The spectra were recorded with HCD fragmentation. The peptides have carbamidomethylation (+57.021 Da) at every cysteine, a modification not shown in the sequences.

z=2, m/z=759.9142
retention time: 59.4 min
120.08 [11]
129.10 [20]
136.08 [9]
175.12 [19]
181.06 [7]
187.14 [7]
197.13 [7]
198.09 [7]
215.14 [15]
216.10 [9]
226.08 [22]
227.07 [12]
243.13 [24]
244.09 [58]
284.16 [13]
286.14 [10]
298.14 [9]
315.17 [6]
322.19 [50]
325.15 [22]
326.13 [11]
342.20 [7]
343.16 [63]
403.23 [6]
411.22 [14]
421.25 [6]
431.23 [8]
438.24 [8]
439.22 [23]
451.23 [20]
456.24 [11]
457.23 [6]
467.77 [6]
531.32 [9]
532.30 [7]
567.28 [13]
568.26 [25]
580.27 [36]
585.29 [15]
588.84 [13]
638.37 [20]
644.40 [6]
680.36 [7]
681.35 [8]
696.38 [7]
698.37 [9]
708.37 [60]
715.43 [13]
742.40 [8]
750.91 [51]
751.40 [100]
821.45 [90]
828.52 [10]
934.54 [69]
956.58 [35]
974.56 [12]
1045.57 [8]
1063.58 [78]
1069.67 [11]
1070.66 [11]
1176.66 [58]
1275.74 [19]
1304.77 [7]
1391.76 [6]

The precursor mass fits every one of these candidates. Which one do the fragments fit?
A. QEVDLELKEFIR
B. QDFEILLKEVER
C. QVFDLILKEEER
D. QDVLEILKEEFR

D.

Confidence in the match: 99%
Peak assignments:
Imm-F 120.08
y1 175.12
LE-CO internal 215.14
a2 216.10
b2-H2O 226.08
b2-NH3 227.07
LE internal 243.13
b2 244.09
a3 315.17
y2 322.19
b3-H2O 325.15
b3-NH3 326.13
VLE internal 342.20
b3 343.16
b4-H2O 438.24
b4-NH3 439.22
y3 451.23
b4 456.24
y7++ 467.77
b5-H2O 567.28
b5-NH3 568.26
y4 580.27
b5 585.29
y9++ 588.84
y10++ 638.37
b6-H2O 680.36
b6-NH3 681.35
b6 698.37
y5 708.37
prec-H2O++ 750.91
prec-NH3++ 751.40
y6 821.45
y7 934.54
y8-H2O 1045.57
y8 1063.58
y9 1176.66
y10 1275.74